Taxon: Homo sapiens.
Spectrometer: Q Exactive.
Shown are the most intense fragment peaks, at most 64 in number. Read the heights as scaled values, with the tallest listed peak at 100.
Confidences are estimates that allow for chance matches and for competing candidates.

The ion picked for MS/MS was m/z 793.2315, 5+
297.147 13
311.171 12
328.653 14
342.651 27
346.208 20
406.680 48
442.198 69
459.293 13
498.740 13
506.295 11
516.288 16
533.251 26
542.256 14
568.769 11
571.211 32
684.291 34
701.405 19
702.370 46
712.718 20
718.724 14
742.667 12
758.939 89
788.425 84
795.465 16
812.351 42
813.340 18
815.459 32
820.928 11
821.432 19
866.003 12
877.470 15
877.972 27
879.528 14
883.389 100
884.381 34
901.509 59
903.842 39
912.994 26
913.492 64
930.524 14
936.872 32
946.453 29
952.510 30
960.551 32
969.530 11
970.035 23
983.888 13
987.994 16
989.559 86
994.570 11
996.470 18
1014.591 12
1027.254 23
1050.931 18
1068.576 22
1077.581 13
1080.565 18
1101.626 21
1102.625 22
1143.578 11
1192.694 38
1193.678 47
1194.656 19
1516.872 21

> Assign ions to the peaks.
{"516.288": "y4", "702.370": "y5", "815.459": "y6", "952.510": "y7", "1080.565": "y8", "1516.872": "y12", "758.939": "y12(2+)", "506.295": "y12(3+)", "866.003": "y14(2+)", "930.524": "y15(2+)", "994.570": "y16(2+)", "1192.694": "y20(2+)", "795.465": "y20(3+)", "903.842": "y23(3+)", "936.872": "y24(3+)", "960.551": "y25(3+)", "989.559": "y26(3+)", "1027.254": "y27(3+)", "1050.931": "y28(3+)", "571.211": "b4", "684.291": "b5", "342.651": "b5(2+)", "812.351": "b6", "406.680": "b6(2+)", "883.389": "b7", "442.198": "b7(2+)", "996.470": "b8", "498.740": "b8(2+)", "542.256": "b9(2+)", "987.994": "b18(2+)", "533.251": "b9-18(2+)", "568.769": "b10-18(2+)", "813.340": "b6 isotope", "884.381": "b7 isotope"}

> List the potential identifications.
HLC[Carbamidomethyl]C[Carbamidomethyl]LQALSAVSTHPSIVKETLPLLLQHLWQVNR (confident)